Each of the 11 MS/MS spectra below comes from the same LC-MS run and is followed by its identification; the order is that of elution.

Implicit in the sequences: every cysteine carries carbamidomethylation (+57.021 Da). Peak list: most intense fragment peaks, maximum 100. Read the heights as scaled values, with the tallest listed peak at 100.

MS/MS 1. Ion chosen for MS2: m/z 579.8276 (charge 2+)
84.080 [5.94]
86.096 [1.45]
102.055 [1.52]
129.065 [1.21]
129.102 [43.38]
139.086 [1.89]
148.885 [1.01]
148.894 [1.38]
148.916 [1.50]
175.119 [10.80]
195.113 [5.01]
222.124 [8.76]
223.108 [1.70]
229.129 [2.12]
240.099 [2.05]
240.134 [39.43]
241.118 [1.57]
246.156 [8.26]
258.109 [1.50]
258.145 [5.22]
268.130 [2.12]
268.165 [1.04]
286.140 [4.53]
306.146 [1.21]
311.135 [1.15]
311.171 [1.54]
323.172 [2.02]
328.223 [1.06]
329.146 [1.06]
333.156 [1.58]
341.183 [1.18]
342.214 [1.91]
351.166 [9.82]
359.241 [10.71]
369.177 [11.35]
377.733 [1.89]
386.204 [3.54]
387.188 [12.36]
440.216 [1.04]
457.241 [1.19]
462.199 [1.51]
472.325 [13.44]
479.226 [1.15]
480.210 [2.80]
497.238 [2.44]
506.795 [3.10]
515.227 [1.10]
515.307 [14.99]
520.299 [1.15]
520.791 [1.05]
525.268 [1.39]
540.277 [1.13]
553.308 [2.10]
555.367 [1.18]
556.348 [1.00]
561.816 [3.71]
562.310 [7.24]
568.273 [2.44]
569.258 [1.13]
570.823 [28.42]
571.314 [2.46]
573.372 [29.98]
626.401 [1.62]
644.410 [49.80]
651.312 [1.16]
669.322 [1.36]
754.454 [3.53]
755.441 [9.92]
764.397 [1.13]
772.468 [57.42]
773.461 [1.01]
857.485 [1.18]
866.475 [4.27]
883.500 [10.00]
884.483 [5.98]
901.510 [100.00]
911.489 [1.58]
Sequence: EKEQATLLAR
Assignment confidence: firm
Molecular formula: C49H87N15O17
Monoisotopic mass: 1157.6404 Da
Share of listed intensity explained: 79%
Cleavages seen: 9 of 9
Neutral mass: 1157.641 Da
Labelled peaks: 175.119 = y1 +R, 246.156 = y2 +A, 359.241 = y3 +L, 472.325 = y4 +L, 573.372 = y5 +T, 644.410 = y6 +A, 772.468 = y7 +Q, 901.510 = y8 +E, 515.307 = y9 2+ +K, 258.145 = b2 +EK, 387.188 = b3 +E, 229.129 = y2-NH3, 342.214 = y3-NH3, 555.367 = y5-H2O, 556.348 = y5-NH3, 626.401 = y6-H2O, 754.454 = y7-H2O, 755.441 = y7-NH3, 377.733 = y7-H2O 2+, 883.500 = y8-H2O, 884.483 = y8-NH3, 506.795 = y9-NH3 2+, 240.134 = b2-H2O, 241.118 = b2-NH3, 369.177 = b3-H2O, 497.238 = b4-H2O, 568.273 = b5-H2O, 569.258 = b5-NH3, 669.322 = b6-H2O, 102.055 = a1, 570.823 = prec-H2O 2+, 571.314 = prec-NH3 2+, 240.099 = int(EQ-H2O), 258.109 = int(EQ), 311.135 = int(EQA-H2O), 328.223 = int(TLL), 329.146 = int(EQA), 386.204 = int(KEQ), 457.241 = int(KEQA), 84.080 = imm K-NH3, 86.096 = imm L/I

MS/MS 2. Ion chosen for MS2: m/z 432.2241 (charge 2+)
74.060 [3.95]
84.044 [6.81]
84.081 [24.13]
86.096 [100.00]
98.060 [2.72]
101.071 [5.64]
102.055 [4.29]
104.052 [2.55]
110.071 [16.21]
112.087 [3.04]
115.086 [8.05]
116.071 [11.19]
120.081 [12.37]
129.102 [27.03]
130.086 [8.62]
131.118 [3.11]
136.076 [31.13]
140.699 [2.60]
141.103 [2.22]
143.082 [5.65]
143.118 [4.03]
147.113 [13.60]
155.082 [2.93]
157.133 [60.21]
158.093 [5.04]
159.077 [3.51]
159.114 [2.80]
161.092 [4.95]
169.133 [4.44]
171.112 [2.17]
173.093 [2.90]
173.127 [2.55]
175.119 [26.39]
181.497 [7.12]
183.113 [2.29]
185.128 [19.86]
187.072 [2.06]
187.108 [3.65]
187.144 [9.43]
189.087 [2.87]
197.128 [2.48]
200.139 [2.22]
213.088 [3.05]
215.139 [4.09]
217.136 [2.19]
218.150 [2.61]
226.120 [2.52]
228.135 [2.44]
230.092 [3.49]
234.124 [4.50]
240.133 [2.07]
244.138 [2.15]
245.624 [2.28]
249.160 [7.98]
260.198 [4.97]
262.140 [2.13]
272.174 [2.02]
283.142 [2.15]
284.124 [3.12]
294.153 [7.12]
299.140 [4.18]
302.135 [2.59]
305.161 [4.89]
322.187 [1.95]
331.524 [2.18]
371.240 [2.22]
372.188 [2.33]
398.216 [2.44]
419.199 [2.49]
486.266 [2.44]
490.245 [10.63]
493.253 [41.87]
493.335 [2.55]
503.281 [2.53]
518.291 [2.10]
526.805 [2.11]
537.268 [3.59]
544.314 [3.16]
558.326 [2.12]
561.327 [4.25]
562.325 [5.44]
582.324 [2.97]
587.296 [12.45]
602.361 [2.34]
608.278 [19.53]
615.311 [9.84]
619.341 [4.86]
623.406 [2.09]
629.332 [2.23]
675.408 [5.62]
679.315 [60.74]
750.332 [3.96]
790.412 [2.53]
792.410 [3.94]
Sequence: ALADGNFR
Assignment confidence: firm
Molecular formula: C37H58N12O12
Monoisotopic mass: 862.4297 Da
Share of listed intensity explained: 47%
Cleavages seen: 5 of 7
Neutral mass: 862.434 Da
Labelled peaks: 175.119 = y1 +R, 322.187 = y2 +F, 493.253 = y4 +GN, 608.278 = y5 +D, 679.315 = y6 +A, 185.128 = b2 +AL, 158.093 = y1-NH3, 305.161 = y2-NH3, 419.199 = y3-NH3, 157.133 = a2, 159.077 = int(AD-CO), 187.072 = int(AD), 86.096 = imm L/I, 112.087 = imm R-NH3, 120.081 = imm F

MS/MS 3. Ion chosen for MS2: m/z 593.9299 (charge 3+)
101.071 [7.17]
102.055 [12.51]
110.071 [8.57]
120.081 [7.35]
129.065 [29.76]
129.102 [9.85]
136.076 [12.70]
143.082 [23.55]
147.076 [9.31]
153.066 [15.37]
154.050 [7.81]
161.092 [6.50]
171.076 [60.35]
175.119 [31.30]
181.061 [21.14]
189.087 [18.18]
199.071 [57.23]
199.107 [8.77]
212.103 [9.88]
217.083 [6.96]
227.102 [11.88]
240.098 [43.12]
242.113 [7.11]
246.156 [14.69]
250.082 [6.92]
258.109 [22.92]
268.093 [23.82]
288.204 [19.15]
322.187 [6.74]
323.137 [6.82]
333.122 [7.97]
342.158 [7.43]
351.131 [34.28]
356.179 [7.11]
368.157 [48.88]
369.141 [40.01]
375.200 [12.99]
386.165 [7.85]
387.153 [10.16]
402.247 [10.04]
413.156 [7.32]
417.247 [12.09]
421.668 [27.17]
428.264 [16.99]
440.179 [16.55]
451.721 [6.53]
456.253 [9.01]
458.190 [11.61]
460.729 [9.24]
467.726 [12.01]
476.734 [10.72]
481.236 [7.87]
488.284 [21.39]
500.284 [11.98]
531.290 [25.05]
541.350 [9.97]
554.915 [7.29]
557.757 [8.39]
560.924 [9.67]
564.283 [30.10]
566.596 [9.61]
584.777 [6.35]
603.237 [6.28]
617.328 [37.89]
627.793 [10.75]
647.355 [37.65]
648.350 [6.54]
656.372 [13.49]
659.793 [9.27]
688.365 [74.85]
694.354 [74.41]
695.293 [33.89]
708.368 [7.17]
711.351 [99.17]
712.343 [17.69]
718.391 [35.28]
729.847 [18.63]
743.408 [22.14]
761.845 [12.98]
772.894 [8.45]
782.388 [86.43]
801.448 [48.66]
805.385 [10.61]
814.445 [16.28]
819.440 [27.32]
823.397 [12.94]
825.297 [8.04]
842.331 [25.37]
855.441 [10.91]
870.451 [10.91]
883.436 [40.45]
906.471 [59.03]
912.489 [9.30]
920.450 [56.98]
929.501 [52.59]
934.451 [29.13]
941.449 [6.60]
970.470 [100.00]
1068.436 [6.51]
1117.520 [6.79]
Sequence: EQGFHNM[Oxidation]PEYENLR
Assignment confidence: firm
Molecular formula: C76H110N22O26S
Monoisotopic mass: 1778.7682 Da
Share of listed intensity explained: 23%
Cleavages seen: 9 of 13
Neutral mass: 1778.768 Da
Labelled peaks: 175.119 = y1 +R, 288.204 = y2 +L, 402.247 = y3 +N, 531.290 = y4 +E, 694.354 = y5 +Y, 823.397 = y6 +E, 920.450 = y7 +P, 460.729 = y7 2+, 659.793 = y10 2+ +HNM[Oxidation], 761.845 = y12 2+ +GF, 258.109 = b2 +EQ, 805.385 = y6-H2O, 451.721 = y7-H2O 2+, 729.847 = y12-CH4SO 2+, 240.098 = b2-H2O, 695.293 = b6-H2O, 842.331 = b7-H2O, 421.668 = b7-H2O 2+, 102.055 = a1, 342.158 = int(GFH), 101.071 = imm Q, 110.071 = imm H, 120.081 = imm F, 136.076 = imm Y
Probably mixed in: AGEDASDLPGVR/2 at m/z 593.79, with 129.065 = b2, 428.264 = y4, 541.350 = y5, 656.372 = y6, 743.408 = y7, 814.445 = y8

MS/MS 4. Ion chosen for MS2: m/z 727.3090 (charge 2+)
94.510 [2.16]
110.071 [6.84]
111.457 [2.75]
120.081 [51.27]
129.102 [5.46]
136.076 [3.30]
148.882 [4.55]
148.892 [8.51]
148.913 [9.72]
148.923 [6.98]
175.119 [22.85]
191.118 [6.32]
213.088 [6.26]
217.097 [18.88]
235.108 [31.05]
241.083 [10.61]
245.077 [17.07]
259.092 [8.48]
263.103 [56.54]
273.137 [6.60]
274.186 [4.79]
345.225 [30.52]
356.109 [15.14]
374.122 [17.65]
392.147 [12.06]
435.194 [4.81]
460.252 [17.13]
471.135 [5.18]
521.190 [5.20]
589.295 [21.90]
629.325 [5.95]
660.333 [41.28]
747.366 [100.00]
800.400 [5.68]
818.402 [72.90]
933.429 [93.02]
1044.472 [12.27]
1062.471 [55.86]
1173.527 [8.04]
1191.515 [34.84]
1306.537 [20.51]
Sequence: FDEEDASAEDAVR
Assignment confidence: firm
Molecular formula: C59H88N16O27
Monoisotopic mass: 1452.6005 Da
Share of listed intensity explained: 85%
Cleavages seen: 12 of 12
Neutral mass: 1452.603 Da
Labelled peaks: 175.119 = y1 +R, 274.186 = y2 +V, 345.225 = y3 +A, 460.252 = y4 +D, 589.295 = y5 +E, 660.333 = y6 +A, 747.366 = y7 +S, 818.402 = y8 +A, 933.429 = y9 +D, 1062.471 = y10 +E, 1191.515 = y11 +E, 1306.537 = y12 +D, 263.103 = b2 +FD, 392.147 = b3 +E, 521.190 = b4 +E, 235.108 = a2, 241.083 = int(EE-H2O), 245.077 = int(DE), 259.092 = int(EE), 356.109 = int(DEE-H2O), 374.122 = int(DEE), 120.081 = imm F

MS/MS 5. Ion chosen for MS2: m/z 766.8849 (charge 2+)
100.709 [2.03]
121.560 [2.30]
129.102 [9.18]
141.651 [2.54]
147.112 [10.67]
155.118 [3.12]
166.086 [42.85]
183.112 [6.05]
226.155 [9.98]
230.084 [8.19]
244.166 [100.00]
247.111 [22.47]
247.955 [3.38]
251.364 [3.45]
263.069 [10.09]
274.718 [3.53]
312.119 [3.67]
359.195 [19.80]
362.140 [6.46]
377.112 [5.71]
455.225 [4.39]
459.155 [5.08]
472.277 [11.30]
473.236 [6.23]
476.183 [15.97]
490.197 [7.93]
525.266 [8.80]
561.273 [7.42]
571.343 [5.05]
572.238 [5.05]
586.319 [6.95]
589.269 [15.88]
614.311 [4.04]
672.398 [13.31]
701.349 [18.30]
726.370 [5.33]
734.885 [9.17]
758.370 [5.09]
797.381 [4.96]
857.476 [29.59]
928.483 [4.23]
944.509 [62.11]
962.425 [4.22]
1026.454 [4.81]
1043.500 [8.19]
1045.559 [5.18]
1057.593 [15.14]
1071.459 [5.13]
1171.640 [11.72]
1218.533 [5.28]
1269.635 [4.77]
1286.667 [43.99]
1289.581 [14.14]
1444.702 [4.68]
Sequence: VM[Oxidation]DNLSGQTVIDPK
Assignment confidence: firm
Molecular formula: C64H109N17O24S
Monoisotopic mass: 1531.7552 Da
Share of listed intensity explained: 76%
Cleavages seen: 11 of 13
Neutral mass: 1531.755 Da
Labelled peaks: 147.112 = y1 +K, 244.166 = y2 +P, 359.195 = y3 +D, 472.277 = y4 +I, 571.343 = y5 +V, 672.398 = y6 +T, 857.476 = y8 +GQ, 944.509 = y9 +S, 1057.593 = y10 +L, 1171.640 = y11 +N, 586.319 = y11 2+, 1286.667 = y12 +D, 247.111 = b2 +VM[Oxidation], 362.140 = b3 +D, 476.183 = b4 +N, 589.269 = b5 +L, 962.425 = b9, 129.102 = y1-H2O, 226.155 = y2-H2O, 1269.635 = y12-NH3, 183.112 = b2-CH4SO, 459.155 = b4-NH3, 525.266 = b5-CH4SO, 572.238 = b5-NH3, 797.381 = b8-CH4SO, 1043.500 = b10-H2O, 561.273 = a5, 734.885 = prec-CH4SO 2+, 758.370 = prec-NH3 2+, 263.069 = int(M[Oxidation]D), 377.112 = int(M[Oxidation]DN), 490.197 = int(M[Oxidation]DNL)

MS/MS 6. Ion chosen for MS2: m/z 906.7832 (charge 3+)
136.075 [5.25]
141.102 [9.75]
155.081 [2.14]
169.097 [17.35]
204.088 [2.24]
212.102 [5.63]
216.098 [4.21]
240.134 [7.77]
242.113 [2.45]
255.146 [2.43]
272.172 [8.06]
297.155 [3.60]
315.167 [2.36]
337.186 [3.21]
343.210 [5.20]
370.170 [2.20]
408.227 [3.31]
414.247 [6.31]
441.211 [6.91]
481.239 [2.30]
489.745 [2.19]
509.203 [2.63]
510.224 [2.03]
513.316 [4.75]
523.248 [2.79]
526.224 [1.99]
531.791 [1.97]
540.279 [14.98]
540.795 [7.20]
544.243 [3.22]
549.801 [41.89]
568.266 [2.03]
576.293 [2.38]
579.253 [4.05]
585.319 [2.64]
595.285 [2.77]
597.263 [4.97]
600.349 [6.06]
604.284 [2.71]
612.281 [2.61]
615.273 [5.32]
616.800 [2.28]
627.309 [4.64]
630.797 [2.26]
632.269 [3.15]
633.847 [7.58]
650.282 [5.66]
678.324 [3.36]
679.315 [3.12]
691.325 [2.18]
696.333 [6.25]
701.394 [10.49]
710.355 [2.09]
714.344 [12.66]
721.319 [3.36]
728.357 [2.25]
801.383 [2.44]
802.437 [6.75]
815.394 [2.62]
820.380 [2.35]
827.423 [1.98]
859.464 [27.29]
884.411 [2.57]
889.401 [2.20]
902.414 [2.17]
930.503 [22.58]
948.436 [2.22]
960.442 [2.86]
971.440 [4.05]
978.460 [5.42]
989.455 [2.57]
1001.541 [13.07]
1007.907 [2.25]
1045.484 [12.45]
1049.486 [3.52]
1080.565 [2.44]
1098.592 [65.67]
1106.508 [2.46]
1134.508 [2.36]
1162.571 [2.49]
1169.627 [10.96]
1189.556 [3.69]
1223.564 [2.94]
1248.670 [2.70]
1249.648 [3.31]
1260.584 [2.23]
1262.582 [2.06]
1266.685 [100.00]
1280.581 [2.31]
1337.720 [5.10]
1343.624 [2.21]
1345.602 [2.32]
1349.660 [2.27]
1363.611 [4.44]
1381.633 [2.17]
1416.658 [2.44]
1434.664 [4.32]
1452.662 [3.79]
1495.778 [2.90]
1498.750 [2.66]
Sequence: SSPGSGAAVSTSYAGTAPAPAAGTTSVAAPR
Assignment confidence: firm
Molecular formula: C114H184N34O43
Monoisotopic mass: 2717.3257 Da
Share of listed intensity explained: 76%
Cleavages seen: 21 of 30
Neutral mass: 2717.328 Da
Labelled peaks: 272.172 = y2 +PR, 343.210 = y3 +A, 414.247 = y4 +A, 513.316 = y5 +V, 600.349 = y6 +S, 701.394 = y7 +T, 802.437 = y8 +T, 859.464 = y9 +G, 930.503 = y10 +A, 1001.541 = y11 +A, 1098.592 = y12 +P, 549.801 = y12 2+, 1169.627 = y13 +A, 585.319 = y13 2+, 1266.685 = y14 +P, 633.847 = y14 2+, 1337.720 = y15 +A, 1495.778 = y17 +GT, 544.243 = b7, 615.273 = b8 +A, 714.344 = b9 +V, 801.383 = b10 +S, 989.455 = b12 +TS, 1223.564 = b14 +YA, 1280.581 = b15 +G, 1381.633 = b16 +T, 1452.662 = b17 +A, 255.146 = y2-NH3, 540.795 = y12-H2O 2+, 1248.670 = y14-H2O, 1249.648 = y14-NH3, 526.224 = b7-H2O, 597.263 = b8-H2O, 696.333 = b9-H2O, 884.411 = b11-H2O, 971.440 = b12-H2O, 1134.508 = b13-H2O, 1363.611 = b16-H2O, 1434.664 = b17-H2O, 141.102 = int(AP-CO), 155.081 = int(PG), 169.097 = int(AP), 216.098 = int(SGA), 240.134 = int(APA), 242.113 = int(SPG), 297.155 = int(PAAG), 337.186 = int(APAP), 370.170 = int(PGSGA), 408.227 = int(PAPAA), 441.211 = int(PGSGAA), 136.075 = imm Y

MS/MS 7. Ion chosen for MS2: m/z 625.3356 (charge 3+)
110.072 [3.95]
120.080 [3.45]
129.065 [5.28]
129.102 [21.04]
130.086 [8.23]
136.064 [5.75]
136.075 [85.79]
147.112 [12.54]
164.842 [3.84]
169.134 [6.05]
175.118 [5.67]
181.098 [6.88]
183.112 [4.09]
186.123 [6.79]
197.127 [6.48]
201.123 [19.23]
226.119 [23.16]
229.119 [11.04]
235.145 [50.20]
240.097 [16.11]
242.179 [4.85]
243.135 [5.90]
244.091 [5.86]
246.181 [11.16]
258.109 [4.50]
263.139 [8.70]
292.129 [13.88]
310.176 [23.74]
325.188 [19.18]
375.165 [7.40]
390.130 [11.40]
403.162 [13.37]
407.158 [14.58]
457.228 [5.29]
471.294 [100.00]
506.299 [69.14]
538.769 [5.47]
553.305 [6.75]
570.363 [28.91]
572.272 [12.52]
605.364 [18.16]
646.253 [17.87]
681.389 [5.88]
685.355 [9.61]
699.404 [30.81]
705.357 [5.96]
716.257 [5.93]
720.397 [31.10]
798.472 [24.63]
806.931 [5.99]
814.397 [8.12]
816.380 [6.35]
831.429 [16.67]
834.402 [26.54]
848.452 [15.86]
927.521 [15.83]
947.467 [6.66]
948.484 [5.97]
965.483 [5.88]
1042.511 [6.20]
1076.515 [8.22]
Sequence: YVGKQEEIEVEVPQVK
Assignment confidence: firm
Molecular formula: C84H136N20O28
Monoisotopic mass: 1872.9833 Da
Share of listed intensity explained: 61%
Cleavages seen: 10 of 15
Neutral mass: 1872.985 Da
Labelled peaks: 147.112 = y1 +K, 246.181 = y2 +V, 471.294 = y4 +PQ, 570.363 = y5 +V, 699.404 = y6 +E, 798.472 = y7 +V, 927.521 = y8 +E, 263.139 = b2 +YV, 705.357 = b6, 834.402 = b7 +E, 1076.515 = b9 +IE, 538.769 = b9 2+, 129.102 = y1-H2O, 130.086 = y1-NH3, 681.389 = y6-H2O, 816.380 = b7-H2O, 235.145 = a2, 169.134 = int(VP-CO), 186.123 = int(GK), 197.127 = int(VP), 201.123 = int(EV-CO), 226.119 = int(PQ), 229.119 = int(EV), 240.097 = int(QE-H2O), 243.135 = int(EI), 258.109 = int(QE), 325.188 = int(VPQ), 457.228 = int(EVEV), 136.075 = imm Y

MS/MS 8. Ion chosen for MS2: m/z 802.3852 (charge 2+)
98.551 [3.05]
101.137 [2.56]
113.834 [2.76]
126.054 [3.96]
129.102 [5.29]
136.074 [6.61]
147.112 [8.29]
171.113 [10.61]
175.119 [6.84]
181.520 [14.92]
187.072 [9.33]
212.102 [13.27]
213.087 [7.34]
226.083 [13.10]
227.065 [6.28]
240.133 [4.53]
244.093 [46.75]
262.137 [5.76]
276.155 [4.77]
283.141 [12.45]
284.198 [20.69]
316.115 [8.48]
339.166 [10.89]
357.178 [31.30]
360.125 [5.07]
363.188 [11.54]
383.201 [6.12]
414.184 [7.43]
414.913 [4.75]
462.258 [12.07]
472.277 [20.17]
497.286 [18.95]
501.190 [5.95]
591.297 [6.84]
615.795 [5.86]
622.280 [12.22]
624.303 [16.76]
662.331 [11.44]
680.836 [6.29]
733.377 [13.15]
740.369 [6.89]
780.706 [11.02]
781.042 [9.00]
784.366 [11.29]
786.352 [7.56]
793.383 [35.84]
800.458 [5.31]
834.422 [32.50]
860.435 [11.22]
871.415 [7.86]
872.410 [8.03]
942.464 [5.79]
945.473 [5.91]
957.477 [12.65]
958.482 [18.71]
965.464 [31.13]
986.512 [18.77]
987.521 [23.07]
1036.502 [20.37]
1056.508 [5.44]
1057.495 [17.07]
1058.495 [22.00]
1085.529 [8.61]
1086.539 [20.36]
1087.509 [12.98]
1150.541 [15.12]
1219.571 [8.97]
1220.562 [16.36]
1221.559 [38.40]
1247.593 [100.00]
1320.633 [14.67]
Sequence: QDLPNAMTAAEVTDK
Assignment confidence: firm
Molecular formula: C66H110N18O26S
Monoisotopic mass: 1602.7559 Da
Share of listed intensity explained: 50%
Cleavages seen: 13 of 14
Neutral mass: 1602.756 Da
Labelled peaks: 147.112 = y1 +K, 262.137 = y2 +D, 363.188 = y3 +T, 462.258 = y4 +V, 591.297 = y5 +E, 662.331 = y6 +A, 733.377 = y7 +A, 834.422 = y8 +T, 965.464 = y9 +M, 1036.502 = y10 +A, 1150.541 = y11 +N, 1247.593 = y12 +P, 624.303 = y12 2+, 680.836 = y13 2+ +L, 244.093 = b2 +QD, 357.178 = b3 +L, 129.102 = y1-H2O, 615.795 = y12-NH3 2+, 226.083 = b2-H2O, 227.065 = b2-NH3, 339.166 = b3-H2O, 622.280 = b6-NH3, 793.383 = prec-H2O 2+, 212.102 = int(PN), 283.141 = int(PNA), 414.184 = int(PNAM)

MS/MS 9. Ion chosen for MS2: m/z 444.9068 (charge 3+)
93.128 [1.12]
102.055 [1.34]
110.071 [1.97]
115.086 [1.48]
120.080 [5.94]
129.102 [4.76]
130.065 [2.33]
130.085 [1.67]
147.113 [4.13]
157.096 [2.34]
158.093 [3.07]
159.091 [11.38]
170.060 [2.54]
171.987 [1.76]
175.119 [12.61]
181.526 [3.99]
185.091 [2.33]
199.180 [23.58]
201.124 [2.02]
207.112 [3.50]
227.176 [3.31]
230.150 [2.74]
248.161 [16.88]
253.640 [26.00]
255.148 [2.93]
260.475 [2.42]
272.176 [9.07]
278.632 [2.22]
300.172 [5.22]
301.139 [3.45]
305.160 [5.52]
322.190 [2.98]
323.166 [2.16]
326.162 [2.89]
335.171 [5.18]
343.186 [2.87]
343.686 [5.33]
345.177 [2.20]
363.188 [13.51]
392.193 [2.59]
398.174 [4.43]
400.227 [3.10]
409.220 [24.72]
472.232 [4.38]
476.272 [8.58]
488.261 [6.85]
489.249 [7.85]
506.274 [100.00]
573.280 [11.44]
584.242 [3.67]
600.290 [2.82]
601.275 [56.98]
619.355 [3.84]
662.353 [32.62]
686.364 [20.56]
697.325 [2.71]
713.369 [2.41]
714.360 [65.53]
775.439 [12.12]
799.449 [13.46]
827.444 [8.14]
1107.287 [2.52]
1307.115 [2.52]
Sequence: WREELLPSFR
Assignment confidence: firm
Molecular formula: C62H93N17O16
Monoisotopic mass: 1331.6986 Da
Share of listed intensity explained: 72%
Cleavages seen: 8 of 9
Neutral mass: 1331.699 Da
Labelled peaks: 175.119 = y1 +R, 322.190 = y2 +F, 409.220 = y3 +S, 506.274 = y4 +P, 253.640 = y4 2+, 619.355 = y5 +L, 343.186 = b2 +WR, 472.232 = b3 +E, 601.275 = b4 +E, 301.139 = b4 2+, 714.360 = b5 +L, 827.444 = b6 +L, 158.093 = y1-NH3, 305.160 = y2-NH3, 392.193 = y3-NH3, 488.261 = y4-H2O, 489.249 = y4-NH3, 326.162 = b2-NH3, 584.242 = b4-NH3, 697.325 = b5-NH3, 573.280 = a4, 686.364 = a5, 799.449 = a6, 157.096 = int(PS-CO), 185.091 = int(PS), 199.180 = int(LL-CO), 227.176 = int(LL), 102.055 = imm E, 120.080 = imm F, 159.091 = imm W

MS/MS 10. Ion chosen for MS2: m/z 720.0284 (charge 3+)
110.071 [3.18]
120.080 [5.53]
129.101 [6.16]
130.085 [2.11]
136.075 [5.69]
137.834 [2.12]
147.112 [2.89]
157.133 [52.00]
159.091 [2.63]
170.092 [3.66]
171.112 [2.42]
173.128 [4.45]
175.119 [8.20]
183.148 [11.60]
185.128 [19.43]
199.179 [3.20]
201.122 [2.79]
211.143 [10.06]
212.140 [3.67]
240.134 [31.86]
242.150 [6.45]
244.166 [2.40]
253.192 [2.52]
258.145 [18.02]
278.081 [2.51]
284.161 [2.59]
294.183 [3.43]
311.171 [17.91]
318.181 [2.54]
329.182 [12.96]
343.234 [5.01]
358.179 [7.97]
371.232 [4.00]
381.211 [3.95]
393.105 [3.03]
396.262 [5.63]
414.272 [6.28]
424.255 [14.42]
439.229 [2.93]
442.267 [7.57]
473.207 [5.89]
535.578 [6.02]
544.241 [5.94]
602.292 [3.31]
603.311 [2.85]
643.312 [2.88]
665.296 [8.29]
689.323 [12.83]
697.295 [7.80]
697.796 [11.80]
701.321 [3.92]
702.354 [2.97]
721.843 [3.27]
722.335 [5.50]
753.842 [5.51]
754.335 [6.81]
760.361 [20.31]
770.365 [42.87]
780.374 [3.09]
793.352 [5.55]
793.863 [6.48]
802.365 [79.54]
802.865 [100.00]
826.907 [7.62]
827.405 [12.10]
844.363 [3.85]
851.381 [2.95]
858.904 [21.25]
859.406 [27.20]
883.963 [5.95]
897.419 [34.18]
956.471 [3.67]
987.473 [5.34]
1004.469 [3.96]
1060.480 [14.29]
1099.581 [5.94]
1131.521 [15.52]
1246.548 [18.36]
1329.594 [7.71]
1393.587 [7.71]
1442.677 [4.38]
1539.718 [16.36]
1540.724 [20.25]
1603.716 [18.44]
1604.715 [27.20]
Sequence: AIGSIIPLM[Oxidation]DAYHASYYTR
Assignment confidence: firm
Molecular formula: C98H148N24O29S
Monoisotopic mass: 2157.0565 Da
Share of listed intensity explained: 85%
Cleavages seen: 16 of 18
Neutral mass: 2157.063 Da
Labelled peaks: 175.119 = y1 +R, 439.229 = y3 +YT, 602.292 = y4 +Y, 689.323 = y5 +S, 760.361 = y6 +A, 897.419 = y7 +H, 1060.480 = y8 +Y, 1131.521 = y9 +A, 1246.548 = y10 +D, 1393.587 = y11 +M[Oxidation], 697.295 = y11 2+, 753.842 = y12 2+ +L, 1603.716 = y13 +P, 802.365 = y13 2+, 858.904 = y14 2+ +I, 987.473 = y17 2+ +GSI, 185.128 = b2 +AI, 242.150 = b3 +G, 329.182 = b4 +S, 442.267 = b5 +I, 665.296 = y11-CH4SO 2+, 1442.677 = y12-CH4SO, 1539.718 = y13-CH4SO, 770.365 = y13-CH4SO 2+, 793.352 = y13-H2O 2+, 826.907 = y14-CH4SO 2+, 311.171 = b4-H2O, 424.255 = b5-H2O, 157.133 = a2, 414.272 = a5, 171.112 = int(IG), 173.128 = int(SI-CO), 183.148 = int(IP-CO), 201.122 = int(SI), 211.143 = int(IP), 240.134 = int(IGS-H2O), 258.145 = int(IGS), 358.179 = int(PLM[Oxidation]), 473.207 = int(PLM[Oxidation]D), 544.241 = int(PLM[Oxidation]DA), 110.071 = imm H, 136.075 = imm Y, 697.796 = y11 2+ 13C, 802.865 = y13 2+ 13C, 827.405 = y14-CH4SO 2+ 13C, 859.406 = y14 2+ 13C, 1540.724 = y13-CH4SO 13C, 1604.715 = y13 13C

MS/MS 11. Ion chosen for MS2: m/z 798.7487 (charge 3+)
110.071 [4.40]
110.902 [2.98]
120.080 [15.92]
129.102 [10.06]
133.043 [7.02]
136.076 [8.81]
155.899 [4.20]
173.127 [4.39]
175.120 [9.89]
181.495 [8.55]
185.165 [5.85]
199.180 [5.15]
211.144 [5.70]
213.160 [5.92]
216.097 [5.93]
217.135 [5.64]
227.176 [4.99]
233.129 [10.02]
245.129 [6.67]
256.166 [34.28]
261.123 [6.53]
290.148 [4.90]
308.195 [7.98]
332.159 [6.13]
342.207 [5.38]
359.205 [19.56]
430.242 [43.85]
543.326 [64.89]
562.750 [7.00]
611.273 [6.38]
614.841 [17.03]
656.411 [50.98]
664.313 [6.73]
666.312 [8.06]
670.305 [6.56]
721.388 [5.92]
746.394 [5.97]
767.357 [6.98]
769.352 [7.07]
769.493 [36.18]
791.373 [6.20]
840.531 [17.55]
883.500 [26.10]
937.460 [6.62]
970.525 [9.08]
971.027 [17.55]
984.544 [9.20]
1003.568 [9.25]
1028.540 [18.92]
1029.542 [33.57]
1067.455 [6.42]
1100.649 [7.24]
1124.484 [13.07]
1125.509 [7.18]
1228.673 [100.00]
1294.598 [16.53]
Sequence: GLPPLNEDTGQDGPYALILAPSR
Assignment confidence: good
Molecular formula: C106H168N28O35
Monoisotopic mass: 2393.2227 Da
Share of listed intensity explained: 40%
Cleavages seen: 10 of 22
Neutral mass: 2393.224 Da
Labelled peaks: 175.120 = y1 +R, 359.205 = y3 +PS, 430.242 = y4 +A, 543.326 = y5 +L, 656.411 = y6 +I, 769.493 = y7 +L, 840.531 = y8 +A, 1100.649 = y10 +PY, 721.388 = b7, 937.460 = b9 +DT, 1294.598 = b13, 308.195 = int(LPP), 332.159 = int(PYA), 666.312 = int(PPLNED), 670.305 = int(PLNEDT), 136.076 = imm Y

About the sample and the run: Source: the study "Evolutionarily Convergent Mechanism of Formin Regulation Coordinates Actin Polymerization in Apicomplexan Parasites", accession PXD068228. The sample originates from Toxoplasma gondii ME49. The digesting enzyme was trypsin. The instrument used was Orbitrap Eclipse.